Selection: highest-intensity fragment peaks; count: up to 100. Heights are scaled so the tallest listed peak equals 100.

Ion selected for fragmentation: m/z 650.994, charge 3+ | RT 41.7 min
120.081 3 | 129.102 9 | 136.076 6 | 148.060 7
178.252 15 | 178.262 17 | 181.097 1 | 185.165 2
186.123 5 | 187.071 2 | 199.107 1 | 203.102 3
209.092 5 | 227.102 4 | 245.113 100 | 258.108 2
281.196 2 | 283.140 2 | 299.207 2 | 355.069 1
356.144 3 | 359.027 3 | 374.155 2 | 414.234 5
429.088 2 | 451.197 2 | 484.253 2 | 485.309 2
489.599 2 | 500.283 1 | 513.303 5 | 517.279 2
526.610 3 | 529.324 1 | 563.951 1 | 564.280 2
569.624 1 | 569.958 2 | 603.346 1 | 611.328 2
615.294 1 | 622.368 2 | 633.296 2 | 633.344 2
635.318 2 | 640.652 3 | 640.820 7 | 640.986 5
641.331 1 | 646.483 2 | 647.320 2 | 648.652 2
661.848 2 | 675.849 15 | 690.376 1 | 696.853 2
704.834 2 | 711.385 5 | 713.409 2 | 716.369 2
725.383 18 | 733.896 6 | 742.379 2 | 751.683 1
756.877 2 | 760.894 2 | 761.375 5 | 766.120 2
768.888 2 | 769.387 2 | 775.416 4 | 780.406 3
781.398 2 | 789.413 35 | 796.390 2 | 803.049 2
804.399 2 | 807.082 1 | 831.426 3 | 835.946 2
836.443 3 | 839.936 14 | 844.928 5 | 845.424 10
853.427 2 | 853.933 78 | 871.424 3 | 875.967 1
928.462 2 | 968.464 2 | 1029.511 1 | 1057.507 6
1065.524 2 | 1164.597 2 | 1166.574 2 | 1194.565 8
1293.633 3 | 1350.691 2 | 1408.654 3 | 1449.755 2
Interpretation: GKIDVHWTRAGEVQEPE
Estimated confidence: 99%
PTMs: none
Share of listed intensity explained: 58%
Cleavages seen: 11 of 16
Protein match: Zinc-alpha-2-glycoprotein (AZGP1, P25311)
Taxon: Homo sapiens
Measured neutral mass: 1949.960 Da
Stretches of unproven order: G1-K2, H6-W7, T8-G11
Matched peaks: y2 (245.113); b15^2+ (853.933); b14^2+ (789.413); b13^2+ (725.383); b12^2+ (675.849); b15-NH3^2+ (845.424); y1 (148.060); b4 (414.234); b2 (186.123); b15-H2O^2+ (844.928); b5 (513.303); y2-H2O (227.102); b7 (836.443); y3-H2O (356.144); b14-H2O^2+ (780.406); int. QE (258.108); b3-H2O (281.196); b13 (1449.755); b12 (1350.691); a5 (485.309); b11^2+ (611.328); y3 (374.155); b3 (299.207); int. GE (187.071); b4-NH3^2+ (199.107)

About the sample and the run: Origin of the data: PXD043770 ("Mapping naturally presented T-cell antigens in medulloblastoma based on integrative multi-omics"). Species of origin: Homo sapiens. Sample conditions: material: brain tumor tissue; clinical group: medulloblastoma; extract: HLA class II immunoprecipitation (Tü39 and L243). Prep note: protease digestion skipped. Peptides were fragmented with HCD and the spectra were recorded on Orbitrap Fusion Lumos.